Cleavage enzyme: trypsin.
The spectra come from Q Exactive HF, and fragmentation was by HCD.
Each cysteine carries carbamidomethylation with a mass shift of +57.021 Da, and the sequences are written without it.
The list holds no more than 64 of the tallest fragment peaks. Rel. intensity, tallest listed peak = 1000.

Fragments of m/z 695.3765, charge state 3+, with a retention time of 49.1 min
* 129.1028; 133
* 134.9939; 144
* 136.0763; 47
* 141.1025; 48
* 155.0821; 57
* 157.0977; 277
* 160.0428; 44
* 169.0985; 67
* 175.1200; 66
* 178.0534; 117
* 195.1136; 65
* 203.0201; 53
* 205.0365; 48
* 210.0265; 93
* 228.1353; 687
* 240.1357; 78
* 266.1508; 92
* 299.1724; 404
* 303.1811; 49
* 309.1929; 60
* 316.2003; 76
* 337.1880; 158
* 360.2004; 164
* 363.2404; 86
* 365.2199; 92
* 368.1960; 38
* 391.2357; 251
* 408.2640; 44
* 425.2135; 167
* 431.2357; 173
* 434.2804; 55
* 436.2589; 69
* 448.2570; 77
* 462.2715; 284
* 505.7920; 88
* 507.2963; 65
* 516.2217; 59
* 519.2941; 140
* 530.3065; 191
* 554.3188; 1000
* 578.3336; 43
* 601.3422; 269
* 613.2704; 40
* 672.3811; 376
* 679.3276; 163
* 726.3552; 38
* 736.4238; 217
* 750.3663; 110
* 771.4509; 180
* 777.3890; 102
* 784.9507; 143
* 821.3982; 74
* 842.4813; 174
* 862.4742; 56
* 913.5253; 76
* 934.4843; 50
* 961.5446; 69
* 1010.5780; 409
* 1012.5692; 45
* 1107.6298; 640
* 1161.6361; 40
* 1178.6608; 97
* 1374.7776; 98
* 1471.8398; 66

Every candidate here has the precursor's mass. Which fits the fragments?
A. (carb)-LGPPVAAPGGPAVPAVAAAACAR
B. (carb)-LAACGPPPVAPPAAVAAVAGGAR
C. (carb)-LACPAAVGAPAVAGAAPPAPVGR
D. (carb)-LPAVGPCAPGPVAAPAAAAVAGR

The answer is (carb)-LAACGPPPVAPPAAVAAVAGGAR, option B. The counts of b and y ions that match are 4 for A, 23 for B, 4 for C and 5 for D.

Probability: 90%
Fragment assignments:
* 129.1028 = a1
* 141.1025 = AP-CO internal
* 155.0821 = GP internal
* 157.0977 = b1
* 169.0985 = AP internal
* 175.1200 = y1
* 195.1136 = PP internal
* 228.1353 = b2
* 240.1357 = PAA internal
* 266.1508 = APP internal
* 299.1724 = b3
* 303.1811 = y3
* 337.1880 = APPA internal
* 360.2004 = y4
* 365.2199 = PPVA internal
* 391.2357 = PPPV internal
* 431.2357 = y5
* 436.2589 = PPAAV internal
* 462.2715 = PPPVA internal
* 505.7920 = y12^2
* 507.2963 = PPAAVA internal
* 516.2217 = b5
* 530.3065 = y6
* 554.3188 = y13^2
* 601.3422 = y7
* 672.3811 = y8
* 736.4238 = y17^2
* 771.4509 = y9
* 784.9507 = y18^2
* 842.4813 = y10
* 913.5253 = y11
* 1010.5780 = y12
* 1107.6298 = y13
* 1161.6361 = y14-NH3
* 1178.6608 = y14
* 1374.7776 = y16
* 1471.8398 = y17